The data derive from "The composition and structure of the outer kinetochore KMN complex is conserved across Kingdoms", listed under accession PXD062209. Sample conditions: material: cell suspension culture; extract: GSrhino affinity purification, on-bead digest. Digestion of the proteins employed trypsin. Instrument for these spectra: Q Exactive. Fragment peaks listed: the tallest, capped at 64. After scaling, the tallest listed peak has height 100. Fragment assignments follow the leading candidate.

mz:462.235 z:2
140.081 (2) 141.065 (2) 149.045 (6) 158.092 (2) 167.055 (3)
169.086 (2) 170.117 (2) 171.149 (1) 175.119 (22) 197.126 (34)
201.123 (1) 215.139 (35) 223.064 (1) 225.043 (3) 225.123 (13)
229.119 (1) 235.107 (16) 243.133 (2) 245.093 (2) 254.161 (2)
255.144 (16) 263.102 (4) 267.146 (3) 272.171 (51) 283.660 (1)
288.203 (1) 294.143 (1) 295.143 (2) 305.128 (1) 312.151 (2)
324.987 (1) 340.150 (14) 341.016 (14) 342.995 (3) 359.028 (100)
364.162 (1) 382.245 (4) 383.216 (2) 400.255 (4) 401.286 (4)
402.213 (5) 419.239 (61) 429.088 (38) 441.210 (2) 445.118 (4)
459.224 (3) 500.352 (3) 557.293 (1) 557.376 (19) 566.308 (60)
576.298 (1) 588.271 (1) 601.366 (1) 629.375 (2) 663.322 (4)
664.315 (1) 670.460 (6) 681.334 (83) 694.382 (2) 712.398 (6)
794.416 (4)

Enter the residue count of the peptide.
7 residues long.

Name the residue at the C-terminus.
R (arginine).

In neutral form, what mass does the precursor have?
The m/z less the proton mass (1.00728), all multiplied by 2, is 922.455 Da.

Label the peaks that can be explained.
y(1)+ +R (175.119), y(2)+ +P (272.171), y(3)+ +F (419.239), y(4)+ +F (566.308), y(4)++ (283.660), y(5)+ +D (681.334), y(6)+ +L (794.416), b(2)+ +EL (243.133), y(1)-NH3+ (158.092), y(2)-H2O+ (254.161), y(2)-NH3+ (255.144), y(3)-NH3+ (402.213), y(5)-H2O+ (663.322), b(2)-H2O+ (225.123), b(3)-H2O+ (340.150), a(2)+ (215.139), int. LD-CO (201.123), int. LD (229.119), int. DF-CO (235.107), int. DF (263.102), int. FF-CO (267.146), int. FF (295.143)

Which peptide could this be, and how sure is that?
ELDFFPR
Confidence in the match: firm

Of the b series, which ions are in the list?
b2.

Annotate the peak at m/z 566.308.
What appears at m/z 566.308 is y(4)+, namely the last 4 residues (FFPR), charge 1+.